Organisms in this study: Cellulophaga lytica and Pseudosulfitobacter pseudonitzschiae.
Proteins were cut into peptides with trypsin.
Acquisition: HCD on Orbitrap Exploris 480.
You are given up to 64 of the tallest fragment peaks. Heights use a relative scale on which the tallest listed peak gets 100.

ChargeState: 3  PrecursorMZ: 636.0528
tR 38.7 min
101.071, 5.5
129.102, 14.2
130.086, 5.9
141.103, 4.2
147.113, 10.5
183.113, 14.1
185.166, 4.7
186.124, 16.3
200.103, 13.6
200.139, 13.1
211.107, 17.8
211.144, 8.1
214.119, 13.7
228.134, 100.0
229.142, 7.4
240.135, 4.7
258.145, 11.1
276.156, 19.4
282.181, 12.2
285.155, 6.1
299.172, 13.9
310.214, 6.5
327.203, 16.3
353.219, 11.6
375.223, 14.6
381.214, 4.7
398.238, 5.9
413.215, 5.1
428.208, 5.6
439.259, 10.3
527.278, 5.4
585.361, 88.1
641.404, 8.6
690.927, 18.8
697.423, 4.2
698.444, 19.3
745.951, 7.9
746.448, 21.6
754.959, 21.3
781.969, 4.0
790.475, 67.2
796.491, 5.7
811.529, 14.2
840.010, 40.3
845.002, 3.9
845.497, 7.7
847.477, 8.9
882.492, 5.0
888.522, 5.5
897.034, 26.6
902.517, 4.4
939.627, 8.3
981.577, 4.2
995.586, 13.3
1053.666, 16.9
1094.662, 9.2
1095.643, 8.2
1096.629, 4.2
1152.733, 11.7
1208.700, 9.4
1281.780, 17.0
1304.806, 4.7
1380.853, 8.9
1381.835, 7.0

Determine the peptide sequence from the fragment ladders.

With m/z 636.0528 and charge 3+, the precursor has a neutral mass of 1905.137 Da.

y ions: C-terminus first, starting mass water plus a proton (19.018):
y1 147.113: +128.095 = K
y2 276.156: +129.043 = E
y3 375.223: +99.067 = V
y5 585.361: +210.138 = a gap that may be L/I + P (this step gives no order)
y6 698.444: +113.083 = L/I
y7 811.529: +113.085 = L/I
y8 939.627: +128.098 = K
y9 1053.666: +114.039 = N
y10 1152.733: +99.067 = V
y11 1281.780: +129.047 = E
y12 1380.853: +99.073 = V
The gap from the last y ion to the whole peptide (MH+) is 525.29, which corresponds to an unresolved gap

The b-ion series, read from the N-terminus, with a start of 1.007 (one proton):
b2 228.134: +227.127 = a gap that may be A + R, or L/I + N, or Q + V (this step gives no order)
b3 327.203: +99.069 = V
b4 398.238: +71.035 = A
b ion 1208.700: +810.462 = an unresolved gap

b 398.238 plus y 1380.853 differs from the neutral mass plus two protons by 128.06 = Q

These steps get as far as {227.127}VAQVEVNKLL{210.138}VEK, leaving the gaps open. L = Leu or Ile.

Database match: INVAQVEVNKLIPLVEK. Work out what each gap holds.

227.127 = IN (calculated 227.127)
210.138 = PL (calculated 210.137)
Peptide mass: 1905.130 Da (calculated).

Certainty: 0.99
Peak assignments: [(101.071, "immonium Q"), (129.102, "y1-H2O+"), (130.086, "y1-NH3+"), (147.113, "y1+"), (186.124, "internal-NV-CO"), (200.103, "internal-AQ"), (200.139, "a2+"), (211.107, "b2-NH3+"), (211.144, "internal-IP"), (214.119, "internal-NV"), (228.134, "b2+"), (258.145, "y2-H2O+"), (276.156, "y2+"), (285.155, "internal-NVA"), (299.172, "internal-VAQ"), (310.214, "internal-PLV"), (327.203, "b3+"), (375.223, "y3+"), (381.214, "b4-NH3+"), (398.238, "b4+"), (413.215, "internal-NVAQ"), (585.361, "y5+"), (690.927, "y12++"), (698.444, "y6+"), (745.951, "y13-H2O++"), (746.448, "y13-NH3++"), (754.959, "y13++"), (781.969, "y14-NH3++"), (790.475, "y14++"), (811.529, "y7+"), (840.010, "y15++"), (888.522, "y16-NH3++"), (897.034, "y16++"), (939.627, "y8+"), (1053.666, "y9+"), (1152.733, "y10+"), (1208.700, "b11+"), (1281.780, "y11+"), (1380.853, "y12+")]